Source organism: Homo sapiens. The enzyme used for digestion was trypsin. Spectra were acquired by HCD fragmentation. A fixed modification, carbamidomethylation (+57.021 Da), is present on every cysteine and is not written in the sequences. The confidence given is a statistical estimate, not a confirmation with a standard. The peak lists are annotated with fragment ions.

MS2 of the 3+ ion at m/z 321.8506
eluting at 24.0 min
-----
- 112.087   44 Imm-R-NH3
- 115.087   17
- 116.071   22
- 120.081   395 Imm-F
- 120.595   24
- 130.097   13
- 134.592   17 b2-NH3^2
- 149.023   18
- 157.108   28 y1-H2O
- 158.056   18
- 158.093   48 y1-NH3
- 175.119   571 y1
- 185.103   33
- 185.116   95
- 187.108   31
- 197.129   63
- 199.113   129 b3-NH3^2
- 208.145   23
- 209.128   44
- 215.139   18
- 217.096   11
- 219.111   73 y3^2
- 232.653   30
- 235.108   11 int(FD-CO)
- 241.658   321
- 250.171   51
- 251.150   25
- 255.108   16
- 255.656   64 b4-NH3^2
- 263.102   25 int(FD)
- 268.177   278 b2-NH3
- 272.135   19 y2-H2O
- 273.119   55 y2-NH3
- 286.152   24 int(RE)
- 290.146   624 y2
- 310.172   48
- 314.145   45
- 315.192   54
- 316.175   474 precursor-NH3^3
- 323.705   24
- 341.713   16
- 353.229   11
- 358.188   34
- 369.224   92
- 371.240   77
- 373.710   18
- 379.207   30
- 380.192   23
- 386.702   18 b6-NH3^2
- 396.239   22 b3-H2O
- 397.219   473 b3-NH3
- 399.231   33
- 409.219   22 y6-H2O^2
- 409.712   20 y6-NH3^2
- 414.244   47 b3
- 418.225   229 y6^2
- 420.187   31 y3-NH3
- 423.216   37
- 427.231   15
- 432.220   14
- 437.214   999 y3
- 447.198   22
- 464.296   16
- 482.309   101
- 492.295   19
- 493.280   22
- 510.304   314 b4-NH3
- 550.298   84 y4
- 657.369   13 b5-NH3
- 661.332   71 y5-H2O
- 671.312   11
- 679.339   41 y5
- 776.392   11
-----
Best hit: KREIFDR (confident)
Theoretical neutral mass: 962.5298 Da
Cleavages seen: 6 of 6
Organism: Homo sapiens
Observed mass: 962.530 Da